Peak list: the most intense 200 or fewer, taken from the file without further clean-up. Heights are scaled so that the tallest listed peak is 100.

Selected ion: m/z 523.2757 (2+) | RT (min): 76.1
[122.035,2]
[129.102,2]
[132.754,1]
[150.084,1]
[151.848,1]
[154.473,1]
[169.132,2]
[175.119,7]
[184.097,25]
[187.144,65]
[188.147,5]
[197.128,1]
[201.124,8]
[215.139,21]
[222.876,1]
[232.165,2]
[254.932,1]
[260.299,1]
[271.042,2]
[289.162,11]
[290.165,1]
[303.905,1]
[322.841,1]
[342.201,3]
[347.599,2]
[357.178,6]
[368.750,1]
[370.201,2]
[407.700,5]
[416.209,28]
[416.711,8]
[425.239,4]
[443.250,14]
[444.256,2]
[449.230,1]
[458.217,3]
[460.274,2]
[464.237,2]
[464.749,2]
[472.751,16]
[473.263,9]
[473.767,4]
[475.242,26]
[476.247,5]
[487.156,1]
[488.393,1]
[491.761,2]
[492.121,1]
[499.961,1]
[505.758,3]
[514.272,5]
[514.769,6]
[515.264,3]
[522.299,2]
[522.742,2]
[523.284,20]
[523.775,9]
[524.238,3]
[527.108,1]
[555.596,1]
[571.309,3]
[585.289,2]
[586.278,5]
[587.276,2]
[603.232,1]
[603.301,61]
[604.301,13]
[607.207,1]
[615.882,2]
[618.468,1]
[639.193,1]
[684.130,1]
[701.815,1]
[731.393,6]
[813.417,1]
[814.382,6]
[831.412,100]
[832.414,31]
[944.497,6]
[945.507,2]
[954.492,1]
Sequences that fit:
1. TLK[Succinyl]QWNR [90%]
Precursor mass error: +1.5 ppm
Bonds covered: 6 of 6
Protein: Cytochrome b-c1 complex subunit 1, mitochondrial (COR1, P07256)
Residues: 347-353
Species: Saccharomyces cerevisiae
Observed mass: 1044.537 Da
Specificity: one end was not made by the enzyme
Order not shown by the fragments: none
Ions assigned:
831.412,y5
187.144,a2
603.301,y4
832.414,y5 13C
416.209,y5++
475.242,y3
215.139,b2
472.751,y6++
443.250,b3
604.301,y4 13C
289.162,y2
416.711,y5++ 13C
175.119,y1
514.769,p-H2O++ 13C
944.497,y6
357.178,internal-K[Succinyl]Q
814.382,y5-NH3
476.247,y3 13C
514.272,p-H2O++
586.278,y4-NH3
407.700,y5-NH3++
188.147,a2 13C
425.239,b3-H2O
571.309,b4
342.201,internal-LK[Succinyl]
458.217,y3-NH3
945.507,y6 13C
585.289,y4-H2O
464.237,y6-NH3++
444.256,b3 13C
197.128,b2-H2O
290.165,y2 13C

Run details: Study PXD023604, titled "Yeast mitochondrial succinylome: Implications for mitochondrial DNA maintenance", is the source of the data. Organism(s): Saccharomyces cerevisiae. Experimental condition: material: mitochondria (mitoplasts); genotype: wild type; extract: anti-succinyllysine enrichment. Enzymatic digestion was performed using trypsin. The measurements used LTQ Orbitrap Elite as the mass spectrometer and HCD for fragmentation.